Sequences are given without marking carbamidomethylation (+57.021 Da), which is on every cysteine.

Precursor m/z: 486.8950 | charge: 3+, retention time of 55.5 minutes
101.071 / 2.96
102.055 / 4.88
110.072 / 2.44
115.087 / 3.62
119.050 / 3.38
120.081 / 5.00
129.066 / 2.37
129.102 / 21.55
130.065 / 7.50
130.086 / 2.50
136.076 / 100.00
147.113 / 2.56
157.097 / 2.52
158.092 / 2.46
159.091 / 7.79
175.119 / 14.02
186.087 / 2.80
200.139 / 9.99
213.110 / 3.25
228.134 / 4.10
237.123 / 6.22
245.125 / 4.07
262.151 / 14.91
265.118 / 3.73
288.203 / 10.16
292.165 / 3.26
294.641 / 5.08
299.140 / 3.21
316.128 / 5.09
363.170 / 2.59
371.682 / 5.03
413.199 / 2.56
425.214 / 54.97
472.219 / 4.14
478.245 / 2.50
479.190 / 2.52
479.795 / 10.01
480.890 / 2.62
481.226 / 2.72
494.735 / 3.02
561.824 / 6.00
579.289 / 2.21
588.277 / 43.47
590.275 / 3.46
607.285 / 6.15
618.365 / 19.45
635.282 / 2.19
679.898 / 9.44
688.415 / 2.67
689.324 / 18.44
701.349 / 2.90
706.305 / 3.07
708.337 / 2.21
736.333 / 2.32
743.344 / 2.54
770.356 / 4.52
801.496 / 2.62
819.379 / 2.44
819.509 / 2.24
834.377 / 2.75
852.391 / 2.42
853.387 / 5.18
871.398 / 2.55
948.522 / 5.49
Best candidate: YKWEYTYYSR
Conf.: 98%
Could also be: -
Modified residues: none
Theoretical neutral mass: 1457.6616 Da
Matched intensity: 64%
Bond coverage: 8 of 9
Protein's organism: Homo sapiens
Precursor neutral mass: 1457.663 Da
Assignments: 175.119 is y1; 262.151 is y2; 425.214 is y3; 213.110 is y3 2+; 588.277 is y4; 294.641 is y4 2+; 689.324 is y5; 852.391 is y6; 292.165 is b2; 478.245 is b3; 607.285 is b4; 770.356 is b5; 871.398 is b6; 158.092 is y1-NH3; 245.125 is y2-NH3; 834.377 is y6-H2O; 853.387 is b6-H2O; 579.289 is a4; 480.890 is prec-H2O 3+; 237.123 is YT-CO internal; 265.118 is YT internal; 316.128 is WE internal; 479.190 is WEY internal; 102.055 is E immonium; 136.076 is Y immonium; 159.091 is W immonium; 481.226 is prec-H2O 3+ isotope

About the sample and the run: The sample analysed here came from Homo sapiens. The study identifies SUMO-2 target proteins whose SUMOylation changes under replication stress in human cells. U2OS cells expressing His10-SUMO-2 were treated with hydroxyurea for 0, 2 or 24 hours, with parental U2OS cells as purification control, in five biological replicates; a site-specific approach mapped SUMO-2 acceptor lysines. Protease used: trypsin. Spectra were acquired by HCD fragmentation.